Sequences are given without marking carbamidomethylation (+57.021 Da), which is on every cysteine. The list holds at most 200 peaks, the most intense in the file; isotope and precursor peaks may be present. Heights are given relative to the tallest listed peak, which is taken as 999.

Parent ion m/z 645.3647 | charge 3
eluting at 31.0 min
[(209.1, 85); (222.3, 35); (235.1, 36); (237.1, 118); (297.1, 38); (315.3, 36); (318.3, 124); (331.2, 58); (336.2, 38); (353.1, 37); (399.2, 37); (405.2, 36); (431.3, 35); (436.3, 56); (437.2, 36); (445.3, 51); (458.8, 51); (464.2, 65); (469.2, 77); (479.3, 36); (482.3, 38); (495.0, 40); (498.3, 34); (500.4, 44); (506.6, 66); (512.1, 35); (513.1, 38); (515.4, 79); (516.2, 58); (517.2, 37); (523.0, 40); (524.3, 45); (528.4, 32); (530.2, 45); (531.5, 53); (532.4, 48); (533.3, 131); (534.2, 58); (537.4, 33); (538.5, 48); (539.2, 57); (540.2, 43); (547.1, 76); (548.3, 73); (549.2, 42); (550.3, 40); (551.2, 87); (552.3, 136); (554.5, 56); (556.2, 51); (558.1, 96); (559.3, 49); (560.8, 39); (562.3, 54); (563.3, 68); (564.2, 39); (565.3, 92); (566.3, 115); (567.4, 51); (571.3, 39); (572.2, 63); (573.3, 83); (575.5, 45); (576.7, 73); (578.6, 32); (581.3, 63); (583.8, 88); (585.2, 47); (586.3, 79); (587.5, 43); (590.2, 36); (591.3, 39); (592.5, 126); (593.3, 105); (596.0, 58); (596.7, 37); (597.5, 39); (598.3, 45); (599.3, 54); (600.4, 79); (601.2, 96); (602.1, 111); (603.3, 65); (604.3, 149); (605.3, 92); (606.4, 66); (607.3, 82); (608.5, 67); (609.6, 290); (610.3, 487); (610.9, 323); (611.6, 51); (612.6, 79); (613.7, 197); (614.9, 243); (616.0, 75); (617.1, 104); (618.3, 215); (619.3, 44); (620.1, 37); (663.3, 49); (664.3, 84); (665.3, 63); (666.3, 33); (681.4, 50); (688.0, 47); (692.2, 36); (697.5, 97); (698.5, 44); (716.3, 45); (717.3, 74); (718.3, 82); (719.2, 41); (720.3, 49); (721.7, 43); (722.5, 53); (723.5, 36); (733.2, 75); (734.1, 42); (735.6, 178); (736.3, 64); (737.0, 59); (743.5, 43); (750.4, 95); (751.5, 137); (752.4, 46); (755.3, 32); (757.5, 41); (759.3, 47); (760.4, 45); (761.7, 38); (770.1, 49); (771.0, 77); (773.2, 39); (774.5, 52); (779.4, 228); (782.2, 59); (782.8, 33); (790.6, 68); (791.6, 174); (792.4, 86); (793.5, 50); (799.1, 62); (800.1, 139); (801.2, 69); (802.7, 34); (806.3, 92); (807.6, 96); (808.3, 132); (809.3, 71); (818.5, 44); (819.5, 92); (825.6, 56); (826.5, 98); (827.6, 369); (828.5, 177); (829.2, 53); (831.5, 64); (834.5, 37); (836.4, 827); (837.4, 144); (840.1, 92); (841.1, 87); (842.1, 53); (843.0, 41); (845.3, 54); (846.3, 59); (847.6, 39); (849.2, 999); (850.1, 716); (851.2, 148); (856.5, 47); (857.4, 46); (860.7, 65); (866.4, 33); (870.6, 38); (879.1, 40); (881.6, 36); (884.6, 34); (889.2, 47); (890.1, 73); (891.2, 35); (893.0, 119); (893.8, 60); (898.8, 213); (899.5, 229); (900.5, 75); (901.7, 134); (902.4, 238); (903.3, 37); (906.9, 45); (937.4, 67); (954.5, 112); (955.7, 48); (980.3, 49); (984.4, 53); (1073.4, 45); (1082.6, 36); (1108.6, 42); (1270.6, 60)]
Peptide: HVVQSISTQQEK[+4.0251]ETIAK[+4.0251]
Chance of being right: 0.99
Competing matches: -
Theoretical neutral mass: 1933.0720 Da | Intensity explained: 19% | Bonds covered: 13 of 16 | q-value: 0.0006 | Protein match: ATP synthase peripheral stalk subunit b, mitochondrial (ATP5PB, P24539) | Species: Homo sapiens | Measured neutral mass: 1933.072 Da
Fragment annotation:
209.1  a2
222.3  y2
237.1  b2
318.3  y3-NH3 or b3-H2O
336.2  b3
464.2  b4
551.2  b5
565.3  y5
592.5  y10++
610.3  b11-H2O++
664.3  b6
697.5  y6
698.5  y6 iso1
751.5  b7
752.4  b7 iso1
800.1  y14++
826.5  y7
849.2  y15++
899.5  y16++
954.5  y8
955.7  y8 iso1
1082.6  y9
1108.6  b10

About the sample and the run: Sample: Homo sapiens. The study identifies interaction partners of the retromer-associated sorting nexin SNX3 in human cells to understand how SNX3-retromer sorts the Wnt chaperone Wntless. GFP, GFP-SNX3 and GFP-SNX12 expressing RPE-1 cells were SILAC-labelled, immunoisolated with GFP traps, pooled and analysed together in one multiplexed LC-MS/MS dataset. Conditions of this sample: strain: RPE-1; material: cell lysate; extract: GFP nanotrap immunoprecipitation; silac channels: GFP (light), GFP-SNX3 (medium), GFP-SNX12 (heavy). Digestion protease: trypsin. Instrument used: LTQ Orbitrap Velos. Fragmentation used: CID. Fragment masses are of low resolution, good to about 0.5 m/z.